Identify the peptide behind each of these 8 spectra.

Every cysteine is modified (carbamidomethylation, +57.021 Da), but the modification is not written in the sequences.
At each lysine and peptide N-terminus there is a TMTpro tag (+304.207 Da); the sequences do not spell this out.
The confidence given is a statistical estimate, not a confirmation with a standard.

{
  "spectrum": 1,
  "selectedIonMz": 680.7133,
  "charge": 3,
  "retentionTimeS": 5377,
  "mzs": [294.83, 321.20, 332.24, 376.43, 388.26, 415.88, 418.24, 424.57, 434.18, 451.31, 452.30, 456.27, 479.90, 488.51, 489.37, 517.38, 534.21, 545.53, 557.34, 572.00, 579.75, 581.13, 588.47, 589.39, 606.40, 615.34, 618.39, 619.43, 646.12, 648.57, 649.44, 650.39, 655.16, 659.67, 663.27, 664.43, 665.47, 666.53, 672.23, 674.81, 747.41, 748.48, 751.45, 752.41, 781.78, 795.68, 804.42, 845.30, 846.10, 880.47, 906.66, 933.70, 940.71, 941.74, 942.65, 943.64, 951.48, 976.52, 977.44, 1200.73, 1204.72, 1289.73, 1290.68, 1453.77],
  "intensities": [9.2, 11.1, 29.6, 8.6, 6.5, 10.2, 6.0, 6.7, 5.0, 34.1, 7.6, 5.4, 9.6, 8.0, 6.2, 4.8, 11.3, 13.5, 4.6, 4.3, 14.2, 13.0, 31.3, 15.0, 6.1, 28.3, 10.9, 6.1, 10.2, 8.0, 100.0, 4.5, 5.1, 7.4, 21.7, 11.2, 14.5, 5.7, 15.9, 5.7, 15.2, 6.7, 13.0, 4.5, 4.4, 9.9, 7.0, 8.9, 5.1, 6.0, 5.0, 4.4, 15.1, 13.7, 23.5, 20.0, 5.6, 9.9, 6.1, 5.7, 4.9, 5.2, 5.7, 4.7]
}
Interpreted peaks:
y1 +K: 451.31
y2 +H: 588.47
y2++: 294.83
y3 +Y: 751.45
y3++: 376.43
y4 +E: 880.47
y5 +A: 951.48
y11++: 804.42
b1 +E: 434.18
b3 +AI: 618.39
b4 +E: 747.41
b6 +TQ: 976.52
b7++ +L: 545.53
b8++ +A: 581.13
b9 +E: 1289.73
b6-H2O++: 479.90
b8-H2O++: 572.00
b11++ or y11-NH3++: 795.68
precursor-H2O+++: 674.81
y1 isotope: 452.30
y2 isotope: 589.39
b4 isotope: 748.48
y3 isotope: 752.41
b6 isotope: 977.44
Potential peptides:
  EAIETQLAEYHK (99%)

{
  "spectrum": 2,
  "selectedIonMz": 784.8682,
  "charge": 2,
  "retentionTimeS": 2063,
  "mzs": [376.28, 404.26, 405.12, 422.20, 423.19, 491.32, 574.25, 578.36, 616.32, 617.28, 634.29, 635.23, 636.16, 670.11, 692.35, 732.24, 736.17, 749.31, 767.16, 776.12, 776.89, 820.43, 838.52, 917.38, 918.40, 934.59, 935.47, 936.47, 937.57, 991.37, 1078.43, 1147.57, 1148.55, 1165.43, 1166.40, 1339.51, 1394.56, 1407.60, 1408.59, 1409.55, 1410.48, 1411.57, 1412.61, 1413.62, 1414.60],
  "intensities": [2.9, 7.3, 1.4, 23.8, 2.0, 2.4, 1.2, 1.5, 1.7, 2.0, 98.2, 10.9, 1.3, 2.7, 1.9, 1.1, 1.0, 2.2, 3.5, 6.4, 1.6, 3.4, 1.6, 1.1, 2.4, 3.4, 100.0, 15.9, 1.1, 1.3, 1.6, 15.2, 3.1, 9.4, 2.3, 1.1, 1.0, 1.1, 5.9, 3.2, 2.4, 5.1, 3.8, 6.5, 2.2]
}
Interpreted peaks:
y3 +SCR: 422.20
y5 +PD: 634.29
y6 +D: 749.31
y10: 1165.43
b1 +V: 404.26
b2 +S: 491.32
b3 +S: 578.36
b4 +N: 692.35
b5 +Q: 820.43
b6 +D: 935.47
b8 +PD: 1147.57
y5-NH3: 617.28
b6-NH3: 918.40
a1: 376.28
y3 isotope: 423.19
y5 isotope: 635.23
b6 isotope: 936.47
b8 isotope: 1148.55
y10 isotope: 1166.40
Potential peptides:
  VSSNQDPDSCR (99%)

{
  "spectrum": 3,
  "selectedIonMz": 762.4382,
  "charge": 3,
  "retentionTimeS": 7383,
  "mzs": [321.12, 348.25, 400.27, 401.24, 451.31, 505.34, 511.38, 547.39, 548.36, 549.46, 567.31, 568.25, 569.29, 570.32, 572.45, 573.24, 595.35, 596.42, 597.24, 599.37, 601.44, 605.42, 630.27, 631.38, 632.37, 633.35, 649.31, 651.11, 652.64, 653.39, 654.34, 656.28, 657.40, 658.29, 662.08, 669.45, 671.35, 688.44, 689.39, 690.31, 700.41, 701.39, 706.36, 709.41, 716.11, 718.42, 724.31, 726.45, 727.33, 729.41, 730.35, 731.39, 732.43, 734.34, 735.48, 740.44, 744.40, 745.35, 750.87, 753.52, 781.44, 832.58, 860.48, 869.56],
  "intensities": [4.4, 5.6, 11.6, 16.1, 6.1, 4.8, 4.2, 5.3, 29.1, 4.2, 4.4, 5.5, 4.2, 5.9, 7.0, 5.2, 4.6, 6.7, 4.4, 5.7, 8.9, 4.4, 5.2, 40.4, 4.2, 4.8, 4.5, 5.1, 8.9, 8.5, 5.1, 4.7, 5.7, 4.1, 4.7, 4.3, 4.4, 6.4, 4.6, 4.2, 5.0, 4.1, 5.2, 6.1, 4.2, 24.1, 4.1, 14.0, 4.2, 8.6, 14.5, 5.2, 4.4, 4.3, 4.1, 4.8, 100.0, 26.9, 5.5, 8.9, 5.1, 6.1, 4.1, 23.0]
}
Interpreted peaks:
y1 +K: 451.31
y2 +P: 548.36
y4 +GT: 706.36
b11++: 718.42
b15++: 869.56
y3-H2O: 631.38
y2 isotope: 549.46
Potential peptides:
  FLGDSANLSILSGGTPK (90%)

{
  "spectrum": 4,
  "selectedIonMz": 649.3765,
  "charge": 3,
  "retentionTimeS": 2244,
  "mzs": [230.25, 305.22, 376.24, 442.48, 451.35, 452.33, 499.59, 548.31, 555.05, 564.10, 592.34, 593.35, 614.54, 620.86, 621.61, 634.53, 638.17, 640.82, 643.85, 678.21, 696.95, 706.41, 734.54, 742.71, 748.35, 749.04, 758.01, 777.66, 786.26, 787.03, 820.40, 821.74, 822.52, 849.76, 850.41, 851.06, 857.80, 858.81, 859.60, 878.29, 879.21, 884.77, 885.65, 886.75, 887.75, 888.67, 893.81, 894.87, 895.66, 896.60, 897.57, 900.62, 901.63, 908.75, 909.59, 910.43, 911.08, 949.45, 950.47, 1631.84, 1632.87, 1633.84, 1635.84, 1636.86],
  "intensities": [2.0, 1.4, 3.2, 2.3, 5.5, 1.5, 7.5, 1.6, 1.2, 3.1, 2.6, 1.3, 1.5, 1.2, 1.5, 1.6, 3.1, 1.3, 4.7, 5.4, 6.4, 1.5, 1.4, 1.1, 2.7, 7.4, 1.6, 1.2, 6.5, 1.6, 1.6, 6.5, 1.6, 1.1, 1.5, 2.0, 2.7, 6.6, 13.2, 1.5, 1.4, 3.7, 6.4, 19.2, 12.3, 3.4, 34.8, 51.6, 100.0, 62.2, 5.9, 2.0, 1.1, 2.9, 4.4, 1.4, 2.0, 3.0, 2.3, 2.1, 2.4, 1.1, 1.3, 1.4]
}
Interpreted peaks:
y1 +K: 451.35
y2++ +K: 442.48
y3++ +N: 499.59
y4++ +E: 564.10
y6++ +NN: 678.21
y8++ +SE: 786.26
b1 +A: 376.24
b3 +SE: 592.34
b4 +N: 706.41
b5 +N: 820.40
b6 +E: 949.45
b8++ +NK: 748.35
y1 isotope: 452.33
b3 isotope: 593.35
b6 isotope: 950.47
Potential peptides:
  ASENNENKK (90%)

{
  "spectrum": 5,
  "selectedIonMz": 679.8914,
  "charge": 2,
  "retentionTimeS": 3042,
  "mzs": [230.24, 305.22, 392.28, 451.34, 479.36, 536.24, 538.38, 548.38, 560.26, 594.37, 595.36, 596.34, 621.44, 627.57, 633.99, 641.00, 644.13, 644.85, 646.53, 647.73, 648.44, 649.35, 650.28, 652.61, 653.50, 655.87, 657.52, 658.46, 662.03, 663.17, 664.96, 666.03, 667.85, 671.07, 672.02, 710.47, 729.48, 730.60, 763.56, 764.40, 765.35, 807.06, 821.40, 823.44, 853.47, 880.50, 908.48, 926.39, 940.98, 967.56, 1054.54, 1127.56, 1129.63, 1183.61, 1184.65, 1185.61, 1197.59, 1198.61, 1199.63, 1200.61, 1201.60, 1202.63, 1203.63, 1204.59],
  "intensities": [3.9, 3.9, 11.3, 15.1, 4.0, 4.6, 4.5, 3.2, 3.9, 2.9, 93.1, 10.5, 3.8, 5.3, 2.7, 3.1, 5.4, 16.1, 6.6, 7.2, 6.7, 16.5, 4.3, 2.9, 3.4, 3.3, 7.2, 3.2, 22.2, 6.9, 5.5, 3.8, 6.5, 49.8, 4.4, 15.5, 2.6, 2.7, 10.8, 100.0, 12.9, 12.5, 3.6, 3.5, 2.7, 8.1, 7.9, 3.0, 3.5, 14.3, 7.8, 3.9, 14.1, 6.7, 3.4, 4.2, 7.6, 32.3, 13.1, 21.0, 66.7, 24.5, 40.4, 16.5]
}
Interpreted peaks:
y2 +SK: 538.38
y3 +G: 595.36
y4 +D: 710.47
y5 +I: 823.44
y6 +G: 880.50
y7 +S: 967.56
b1 +S: 392.28
b2 +S: 479.36
b3 +G: 536.24
b4 +I: 649.35
b5 +D: 764.40
b6 +G: 821.40
b7 +S: 908.48
a4: 621.44
y1 or a2: 451.34
precursor-H2O++: 671.07
y3 isotope: 596.34
b4 isotope: 650.28
b5 isotope: 765.35
Potential peptides:
  SSGIDGSK (99%)

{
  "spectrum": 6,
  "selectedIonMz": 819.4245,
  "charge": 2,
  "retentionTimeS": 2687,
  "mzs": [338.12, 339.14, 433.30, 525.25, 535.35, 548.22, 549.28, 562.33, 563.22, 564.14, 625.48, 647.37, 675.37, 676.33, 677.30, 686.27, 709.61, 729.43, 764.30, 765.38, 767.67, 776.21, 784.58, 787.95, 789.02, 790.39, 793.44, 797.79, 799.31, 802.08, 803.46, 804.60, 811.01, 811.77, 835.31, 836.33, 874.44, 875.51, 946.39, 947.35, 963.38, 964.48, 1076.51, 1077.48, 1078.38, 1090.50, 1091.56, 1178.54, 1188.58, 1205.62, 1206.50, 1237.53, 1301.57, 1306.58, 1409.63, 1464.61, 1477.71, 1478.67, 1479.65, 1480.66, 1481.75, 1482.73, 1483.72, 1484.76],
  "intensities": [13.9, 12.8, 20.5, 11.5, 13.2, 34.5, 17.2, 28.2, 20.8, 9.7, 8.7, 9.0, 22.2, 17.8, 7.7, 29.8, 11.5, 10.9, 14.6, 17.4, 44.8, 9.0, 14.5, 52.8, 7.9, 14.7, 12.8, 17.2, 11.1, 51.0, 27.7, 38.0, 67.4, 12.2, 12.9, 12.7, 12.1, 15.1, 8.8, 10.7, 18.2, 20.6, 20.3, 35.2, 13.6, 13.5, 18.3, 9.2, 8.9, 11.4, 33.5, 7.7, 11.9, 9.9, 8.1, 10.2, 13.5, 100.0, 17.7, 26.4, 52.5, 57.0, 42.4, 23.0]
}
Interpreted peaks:
y6: 548.22
y8 +SE: 764.30
y9 +A: 835.31
y10 +Q: 963.38
y11 +I: 1076.51
y12 +E: 1205.62
b1 +Q: 433.30
b2 +E: 562.33
b3 +I: 675.37
b4 +Q: 803.46
b5 +A: 874.44
b7 +SE: 1090.50
y10-NH3: 946.39
y12-NH3: 1188.58
a3: 647.37
Potential peptides:
  QEIQASESGATGR (99%)

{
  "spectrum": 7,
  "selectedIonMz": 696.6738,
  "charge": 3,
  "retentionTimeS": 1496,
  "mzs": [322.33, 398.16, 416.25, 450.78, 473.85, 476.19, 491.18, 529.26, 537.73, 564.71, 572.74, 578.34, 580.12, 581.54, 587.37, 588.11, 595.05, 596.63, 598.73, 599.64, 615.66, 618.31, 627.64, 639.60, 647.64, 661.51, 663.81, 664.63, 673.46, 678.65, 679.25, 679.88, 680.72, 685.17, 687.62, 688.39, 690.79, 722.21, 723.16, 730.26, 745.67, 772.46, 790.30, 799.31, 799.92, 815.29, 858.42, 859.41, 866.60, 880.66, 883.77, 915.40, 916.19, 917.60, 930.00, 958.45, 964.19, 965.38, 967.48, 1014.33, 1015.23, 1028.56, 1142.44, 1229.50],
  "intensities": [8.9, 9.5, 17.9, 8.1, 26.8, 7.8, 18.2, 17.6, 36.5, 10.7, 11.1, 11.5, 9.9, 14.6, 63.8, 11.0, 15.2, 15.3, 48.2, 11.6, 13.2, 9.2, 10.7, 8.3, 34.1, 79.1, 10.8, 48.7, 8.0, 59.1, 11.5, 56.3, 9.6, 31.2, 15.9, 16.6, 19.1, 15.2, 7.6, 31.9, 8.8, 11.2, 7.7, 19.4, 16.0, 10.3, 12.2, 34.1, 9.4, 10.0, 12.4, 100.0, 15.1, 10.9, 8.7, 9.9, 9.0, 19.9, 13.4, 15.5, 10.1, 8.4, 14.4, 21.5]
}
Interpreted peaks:
y7: 730.26
y8 +Q: 858.42
y9 +G: 915.40
y10 +V: 1014.33
y11 +Q: 1142.44
y12 +S: 1229.50
y16++: 799.31
b2 +AD: 491.18
b5 +SSG: 722.21
b6 +H: 859.41
b7++ +S: 473.85
b8++ +Q: 537.73
b9++ +V: 587.37
b13++: 772.46
b15++ +SE: 880.66
y16-H2O++: 790.30
b9-H2O++ or b3: 578.34
b10++ or y12++: 615.66
precursor-H2O+++: 690.79
b5 isotope: 723.16
y10 isotope: 1015.23
Potential peptides:
  ADSSGHSQVGQGQSEGPR (99%)

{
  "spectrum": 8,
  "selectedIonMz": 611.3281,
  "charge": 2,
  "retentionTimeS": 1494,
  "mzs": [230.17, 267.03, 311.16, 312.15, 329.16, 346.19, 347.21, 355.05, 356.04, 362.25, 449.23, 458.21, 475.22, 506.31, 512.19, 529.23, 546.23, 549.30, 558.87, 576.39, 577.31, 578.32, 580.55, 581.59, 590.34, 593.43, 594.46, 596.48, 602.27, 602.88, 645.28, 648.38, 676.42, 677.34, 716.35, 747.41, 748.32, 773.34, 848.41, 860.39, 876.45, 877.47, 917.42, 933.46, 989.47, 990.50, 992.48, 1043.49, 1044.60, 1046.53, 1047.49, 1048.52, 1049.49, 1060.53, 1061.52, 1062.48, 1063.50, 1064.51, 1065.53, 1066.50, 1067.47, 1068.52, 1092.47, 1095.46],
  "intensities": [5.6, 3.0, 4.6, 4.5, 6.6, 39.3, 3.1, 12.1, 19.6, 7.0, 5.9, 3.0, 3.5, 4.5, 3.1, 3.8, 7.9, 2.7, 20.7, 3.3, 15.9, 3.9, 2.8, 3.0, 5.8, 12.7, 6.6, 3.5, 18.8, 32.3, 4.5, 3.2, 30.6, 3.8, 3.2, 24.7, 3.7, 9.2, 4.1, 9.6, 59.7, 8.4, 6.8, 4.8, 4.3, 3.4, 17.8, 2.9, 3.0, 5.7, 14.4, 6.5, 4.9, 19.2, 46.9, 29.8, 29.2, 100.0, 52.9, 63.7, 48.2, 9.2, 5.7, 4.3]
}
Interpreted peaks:
y3 +GNR: 346.19
y4 +E: 475.22
y5 +A: 546.23
y6 +V: 645.28
y7 +A: 716.35
y8 +G: 773.34
y9 +S: 860.39
b1 +G: 362.25
b2 +S: 449.23
b3 +G: 506.31
b4 +A: 577.31
b5 +V: 676.42
b6 +A: 747.41
b7 +E: 876.45
b8 +G: 933.46
b9 +N: 1047.49
y3-NH3: 329.16
y4-NH3: 458.21
y5-NH3: 529.23
a4: 549.30
a5: 648.38
precursor-H2O++: 602.27
b4 isotope: 578.32
b5 isotope: 677.34
b6 isotope: 748.32
b7 isotope: 877.47
b9 isotope: 1048.52
Potential peptides:
  GSGAVAEGNR (99%)

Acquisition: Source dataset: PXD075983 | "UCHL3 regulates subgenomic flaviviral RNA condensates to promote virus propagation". The sample under study is from Homo sapiens. The study asks which host proteins associate with Zika virus subgenomic flaviviral RNA (sfRNA) during infection. HEK293 cells expressing a BoxB-tagged sfRNA or a control RNA motif together with the BASU biotin ligase were infected with Zika virus or mock-infected, and biotinylated proteins were captured on streptavidin and quantified by isobaric-labelled LC-MS/MS. The sample: strain: HEK293; material: streptavidin pulldown of cell lysate; extract: biotinylated proteins (BASU proximity labelling, streptavidin enrichment); mixed conditions: ZIKV sfRNA-BoxB or control RNA motif, Zika virus or mock infection. The proteins were cleaved with trypsin. Precursors were fragmented using CID; instrument: Q Exactive HF. Expect fragment mass errors of up to 0.5 m/z.